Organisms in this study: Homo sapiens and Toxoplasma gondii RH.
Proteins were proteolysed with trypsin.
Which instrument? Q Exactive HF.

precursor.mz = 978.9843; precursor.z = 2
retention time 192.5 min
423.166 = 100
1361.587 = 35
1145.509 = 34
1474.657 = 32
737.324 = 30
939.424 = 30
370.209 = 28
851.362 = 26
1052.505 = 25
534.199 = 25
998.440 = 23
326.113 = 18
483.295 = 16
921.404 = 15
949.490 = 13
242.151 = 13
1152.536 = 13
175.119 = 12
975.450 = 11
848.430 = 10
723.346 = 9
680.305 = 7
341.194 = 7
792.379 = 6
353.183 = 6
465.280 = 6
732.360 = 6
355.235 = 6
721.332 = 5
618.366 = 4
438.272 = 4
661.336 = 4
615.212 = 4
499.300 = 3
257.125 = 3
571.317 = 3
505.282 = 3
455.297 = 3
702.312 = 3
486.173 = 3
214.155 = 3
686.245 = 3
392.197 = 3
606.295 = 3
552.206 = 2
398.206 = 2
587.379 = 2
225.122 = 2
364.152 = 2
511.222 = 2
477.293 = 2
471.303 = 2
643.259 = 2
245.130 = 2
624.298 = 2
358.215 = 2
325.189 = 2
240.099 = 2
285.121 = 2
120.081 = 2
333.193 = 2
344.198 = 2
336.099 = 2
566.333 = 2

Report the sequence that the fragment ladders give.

Precursor m/z 978.9843 at 2+ works out to 1955.954 Da neutral mass.

y ladder (C-terminus first), start = water + proton (19.018):
y1 175.119: +156.101 = R
y2 326.113: +150.994 = C(+47.98)
y3 423.166: +97.053 = P
y4 552.206: +129.040 = E
y5 680.305: +128.099 = K
y6 737.324: +57.019 = G
y7 851.362: +114.038 = N
y8 998.440: +147.078 = F
y9 1145.509: +147.069 = F
y11 1361.587: +216.078 = a gap (could be D + T, or E + S, in either order)
y12 1474.657: +113.070 = L/I
Final y -> MH+: 482.30 = an unresolved gap

b-ion ladder, read starting at the N-terminus, from a single proton (1.007):
b2 242.151: +241.144 = a gap (could be L/I + Q, in either order)
b3 370.209: +128.058 = Q
b4 483.295: +113.086 = L/I

That gives (241.144 Da)QLL(216.078 Da)FFNGKEPC(+47.98)R; these steps do not settle the rest. Each L may be isoleucine.

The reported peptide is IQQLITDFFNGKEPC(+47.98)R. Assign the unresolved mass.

IQ weighs 241.143, for the gap of 241.144.
TD weighs 216.075, for the gap of 216.078.
Peptide mass: 1955.941 Da (calculated).

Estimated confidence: 90%
Assignments: immonium F 120.081 | y1 175.119 | a2 214.155 | b2-NH3 225.122 | b2 242.151 | QQ internal 257.125 | y2 326.113 | b3-NH3 353.183 | QLI internal 355.235 | TDF internal 364.152 | b3 370.209 | y3 423.166 | a4 455.297 | b4-H2O 465.280 | b4 483.295 | TDFF internal 511.222 | y4-H2O 534.199 | y4 552.206 | y5 680.305 | y6 737.324 | y7 851.362 | y8 998.440 | y9 1145.509 | y11 1361.587 | y12 1474.657